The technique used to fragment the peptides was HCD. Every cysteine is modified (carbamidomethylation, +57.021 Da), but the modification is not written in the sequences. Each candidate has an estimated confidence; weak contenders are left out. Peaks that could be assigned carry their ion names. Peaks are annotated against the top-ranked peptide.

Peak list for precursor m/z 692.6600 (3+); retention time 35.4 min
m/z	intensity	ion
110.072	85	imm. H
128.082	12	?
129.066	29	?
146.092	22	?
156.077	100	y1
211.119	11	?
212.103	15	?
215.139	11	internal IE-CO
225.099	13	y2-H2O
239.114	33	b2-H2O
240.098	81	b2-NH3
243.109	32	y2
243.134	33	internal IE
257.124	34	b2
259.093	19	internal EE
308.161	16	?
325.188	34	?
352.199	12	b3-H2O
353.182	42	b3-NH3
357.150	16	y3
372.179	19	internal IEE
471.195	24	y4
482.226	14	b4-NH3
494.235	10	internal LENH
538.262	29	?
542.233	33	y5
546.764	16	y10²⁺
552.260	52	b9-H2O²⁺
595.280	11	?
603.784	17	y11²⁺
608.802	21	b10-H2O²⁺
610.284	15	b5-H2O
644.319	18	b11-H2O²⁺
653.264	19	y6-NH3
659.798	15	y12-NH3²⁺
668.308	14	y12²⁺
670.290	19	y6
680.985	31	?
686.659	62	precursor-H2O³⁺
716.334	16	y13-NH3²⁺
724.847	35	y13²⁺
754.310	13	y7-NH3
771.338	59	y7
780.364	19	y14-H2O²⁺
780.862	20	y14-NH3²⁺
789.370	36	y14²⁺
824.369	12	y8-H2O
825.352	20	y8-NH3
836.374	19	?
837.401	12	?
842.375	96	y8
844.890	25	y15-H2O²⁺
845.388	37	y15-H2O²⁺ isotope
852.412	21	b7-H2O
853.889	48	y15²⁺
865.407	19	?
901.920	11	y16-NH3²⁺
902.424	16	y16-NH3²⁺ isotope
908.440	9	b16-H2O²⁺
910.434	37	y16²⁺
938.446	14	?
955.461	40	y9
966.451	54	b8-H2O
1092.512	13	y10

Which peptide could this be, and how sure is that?
QQIEELENHLATQANNSH
Probability correct: 90%

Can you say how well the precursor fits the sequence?
Theory gives m/z 692.6629; the error is then -4.2 ppm.